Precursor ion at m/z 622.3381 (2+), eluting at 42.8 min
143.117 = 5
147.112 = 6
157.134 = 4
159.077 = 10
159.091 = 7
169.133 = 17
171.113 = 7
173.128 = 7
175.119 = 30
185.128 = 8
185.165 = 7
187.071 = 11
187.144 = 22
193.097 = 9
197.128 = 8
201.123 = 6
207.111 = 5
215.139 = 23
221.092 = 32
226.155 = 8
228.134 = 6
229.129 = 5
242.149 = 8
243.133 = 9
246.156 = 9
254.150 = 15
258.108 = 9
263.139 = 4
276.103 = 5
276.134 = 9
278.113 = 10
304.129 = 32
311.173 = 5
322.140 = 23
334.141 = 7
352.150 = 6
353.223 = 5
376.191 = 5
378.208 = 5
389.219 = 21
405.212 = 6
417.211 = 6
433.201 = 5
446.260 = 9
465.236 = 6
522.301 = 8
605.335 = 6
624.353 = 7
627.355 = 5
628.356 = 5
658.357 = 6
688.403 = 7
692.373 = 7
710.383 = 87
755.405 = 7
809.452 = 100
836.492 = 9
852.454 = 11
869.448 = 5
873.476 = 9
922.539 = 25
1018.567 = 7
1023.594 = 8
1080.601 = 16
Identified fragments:
809.452 → y7
710.383 → y6
221.092 → b2
304.129 → b3-H2O
175.119 → y1
922.539 → y8
215.139 → int. TI
322.140 → b3
187.144 → int. TI-CO
1080.601 → y10
159.077 → int. GT
246.156 → y2
193.097 → a2
185.128 → int. IA
522.301 → y4
197.128 → int. TI-H2O
334.141 → int. STY-H2O
692.373 → y6-H2O
605.335 → y5-H2O
352.150 → int. STY
417.211 → b4-H2O
465.236 → int. STYI
229.129 → y2-NH3
157.134 → int. IA-CO
Peptide matches:
1) YGTIVSTYIAR (prob. 0.99)
Chemical formula: C57H90N14O17 | Monoisotopic mass: 1242.6608 Da | Explained intensity: 62% | Protein: 31 kDa ribonucleoprotein, chloroplastic (MMYC01_210098, A0A175VNH0) | Protein positions: 178-188 | Taxon: Madurella mycetomatis | Stretches of unproven order: S6-T7, Y8-I9

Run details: Sampled organism(s): Madurella mycetomatis. Sample details: strain: MM55; material: mycelia; treatment: iron limitation; time: 7 days; medium: iron-deplete yeast nitrogen base with glucose and glutamine, pH 6.5; extract: SDS lysate, FASP tryptic digest. Proteolysis: trypsin. Fragment spectra were generated by HCD and measured on Q Exactive.